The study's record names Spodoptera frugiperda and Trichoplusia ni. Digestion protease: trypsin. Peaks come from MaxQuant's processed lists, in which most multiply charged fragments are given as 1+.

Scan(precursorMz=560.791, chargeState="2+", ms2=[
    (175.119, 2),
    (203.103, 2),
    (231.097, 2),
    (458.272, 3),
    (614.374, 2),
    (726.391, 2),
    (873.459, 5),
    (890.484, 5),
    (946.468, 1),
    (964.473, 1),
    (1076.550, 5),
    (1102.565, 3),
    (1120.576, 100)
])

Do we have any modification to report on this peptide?
None to report.

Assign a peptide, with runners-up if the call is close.
- TEFERPVSR	0.99

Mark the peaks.
175.119 y1
458.272 y4
614.374 y5
890.484 y7
231.097 b2
946.468 b8
726.391 y6-NH3
873.459 y7-NH3
203.103 a2
1120.576 parent